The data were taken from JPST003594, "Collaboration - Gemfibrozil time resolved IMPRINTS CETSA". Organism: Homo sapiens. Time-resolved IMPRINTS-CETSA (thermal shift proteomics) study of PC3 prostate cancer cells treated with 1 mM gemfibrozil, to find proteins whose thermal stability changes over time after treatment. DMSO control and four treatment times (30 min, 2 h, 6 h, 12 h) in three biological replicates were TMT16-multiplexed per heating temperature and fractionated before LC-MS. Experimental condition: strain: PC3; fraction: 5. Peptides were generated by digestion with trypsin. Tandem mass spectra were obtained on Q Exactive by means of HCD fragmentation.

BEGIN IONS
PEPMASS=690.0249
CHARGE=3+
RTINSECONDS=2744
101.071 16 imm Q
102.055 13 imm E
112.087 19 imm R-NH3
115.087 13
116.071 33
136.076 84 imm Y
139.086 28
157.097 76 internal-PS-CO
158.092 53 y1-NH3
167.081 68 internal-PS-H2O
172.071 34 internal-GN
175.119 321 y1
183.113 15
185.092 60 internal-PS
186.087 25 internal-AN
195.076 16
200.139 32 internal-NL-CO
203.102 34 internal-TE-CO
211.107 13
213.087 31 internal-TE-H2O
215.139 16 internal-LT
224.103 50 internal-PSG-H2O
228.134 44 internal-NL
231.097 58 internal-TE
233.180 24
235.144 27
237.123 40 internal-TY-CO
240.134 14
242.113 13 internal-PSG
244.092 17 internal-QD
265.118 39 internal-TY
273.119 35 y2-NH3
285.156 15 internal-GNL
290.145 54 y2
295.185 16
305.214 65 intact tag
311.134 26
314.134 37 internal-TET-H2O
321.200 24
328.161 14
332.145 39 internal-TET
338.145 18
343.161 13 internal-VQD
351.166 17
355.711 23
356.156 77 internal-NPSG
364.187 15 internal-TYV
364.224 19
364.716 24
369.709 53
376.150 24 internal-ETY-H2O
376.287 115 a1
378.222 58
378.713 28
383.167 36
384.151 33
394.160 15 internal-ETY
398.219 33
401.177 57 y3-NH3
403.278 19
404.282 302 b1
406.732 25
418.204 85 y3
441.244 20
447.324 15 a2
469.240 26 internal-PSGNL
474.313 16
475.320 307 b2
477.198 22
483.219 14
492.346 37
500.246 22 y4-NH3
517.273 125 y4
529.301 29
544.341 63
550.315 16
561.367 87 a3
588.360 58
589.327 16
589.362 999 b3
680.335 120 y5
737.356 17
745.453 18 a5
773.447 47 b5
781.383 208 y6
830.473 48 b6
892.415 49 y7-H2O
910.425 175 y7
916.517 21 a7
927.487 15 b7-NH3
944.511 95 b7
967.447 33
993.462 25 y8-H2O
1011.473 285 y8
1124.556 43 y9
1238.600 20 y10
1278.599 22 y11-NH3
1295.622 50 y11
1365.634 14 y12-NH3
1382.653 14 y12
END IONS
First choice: (tmtpro)-VANPSGNLTETYVQDR
Conf.: confident
Chemical formula: C82[13C]7H143N23[15N]2O31; Precursor error: -1.4 ppm; Share of listed intensity explained: 83%; Backbone bonds with an ion: 15 of 15; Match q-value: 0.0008; Protein match: Filamin-A (FLNA, P21333); Position in protein: 1297-1312; Taxon: Homo sapiens; Precursor neutral mass: 2067.053 Da; Stretches of unproven order: none